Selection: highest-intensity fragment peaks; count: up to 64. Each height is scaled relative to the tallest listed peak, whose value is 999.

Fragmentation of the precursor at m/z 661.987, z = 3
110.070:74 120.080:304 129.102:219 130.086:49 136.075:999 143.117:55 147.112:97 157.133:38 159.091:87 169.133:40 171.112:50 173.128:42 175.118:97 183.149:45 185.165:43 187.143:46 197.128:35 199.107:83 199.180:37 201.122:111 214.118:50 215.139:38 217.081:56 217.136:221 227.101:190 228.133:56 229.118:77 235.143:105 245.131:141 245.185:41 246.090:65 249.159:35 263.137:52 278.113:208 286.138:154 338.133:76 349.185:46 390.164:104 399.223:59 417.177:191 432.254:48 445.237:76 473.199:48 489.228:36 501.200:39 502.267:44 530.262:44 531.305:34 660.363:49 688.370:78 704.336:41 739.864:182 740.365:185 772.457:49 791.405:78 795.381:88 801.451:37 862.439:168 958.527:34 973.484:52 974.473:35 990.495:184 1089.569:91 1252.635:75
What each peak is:
y1 +K	147.11
y3 +RE	432.25
y5 +LD	660.36
y6 +M	791.41
y7 +A	862.44
y8 +Q	990.50
y9 +V	1089.57
y10 +Y	1252.64
y12^2 +PE	739.86
b3 +GGY	278.11
y1-H2O	129.10
y1-NH3	130.09
y8-NH3	973.48
y13-H2O^2	795.38
int PEY	390.16
int YVEP	489.23
imm Y	136.08
y12^2 13C	740.37
Rank 1: GGYVEPEYVQAMLDREK (confidence 0.99)
Elemental formula: C87H134N22O29S
Monoisotopic mass: 1982.9408 Da
Intensity explained: 46%
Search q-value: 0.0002
Measured neutral mass: 1982.939 Da

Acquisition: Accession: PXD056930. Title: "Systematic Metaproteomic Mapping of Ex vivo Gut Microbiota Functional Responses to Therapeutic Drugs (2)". Digestion of the proteins employed trypsin. For these measurements the instrument was Orbitrap Exploris 480 and fragmentation was done by HCD.